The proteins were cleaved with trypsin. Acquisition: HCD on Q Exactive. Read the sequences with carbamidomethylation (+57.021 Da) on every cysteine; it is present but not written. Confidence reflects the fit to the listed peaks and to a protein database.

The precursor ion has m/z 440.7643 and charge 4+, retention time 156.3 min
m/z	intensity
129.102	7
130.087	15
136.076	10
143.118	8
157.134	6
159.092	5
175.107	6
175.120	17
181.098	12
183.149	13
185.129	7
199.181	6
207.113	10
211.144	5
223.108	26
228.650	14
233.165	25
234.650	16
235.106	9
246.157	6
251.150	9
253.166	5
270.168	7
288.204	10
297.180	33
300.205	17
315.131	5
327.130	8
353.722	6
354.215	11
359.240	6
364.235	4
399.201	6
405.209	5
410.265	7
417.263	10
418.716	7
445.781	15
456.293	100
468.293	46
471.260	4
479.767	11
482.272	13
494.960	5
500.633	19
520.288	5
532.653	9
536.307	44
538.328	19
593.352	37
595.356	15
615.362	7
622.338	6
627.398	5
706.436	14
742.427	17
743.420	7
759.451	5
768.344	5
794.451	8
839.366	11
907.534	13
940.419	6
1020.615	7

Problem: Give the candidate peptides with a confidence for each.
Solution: FLRPLDQALIHPLAR
Confidence: 0.99

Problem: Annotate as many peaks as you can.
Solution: 157.13 int(AL-CO) | 175.12 y1+ | 183.15 int(PL-CO) | 185.13 int(AL) | 211.14 int(PL) | 228.65 y4++ | 233.17 a2+ | 246.16 y2+ | 251.15 int(IH) | 297.18 y5++ | 315.13 int(DQA) | 353.72 y6++ | 359.24 y3+ | 364.24 int(LIH) | 410.27 y7++ | 417.26 b3+ | 445.78 y8++ | 456.29 y4+ | 471.26 b8++ | 482.27 int(RPLD) | 500.63 y13+++ | 538.33 y14+++ | 593.35 y5+ | 627.40 b5+ | 706.44 y6+ | 742.43 b6+

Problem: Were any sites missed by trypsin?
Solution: Missed cleavages: none.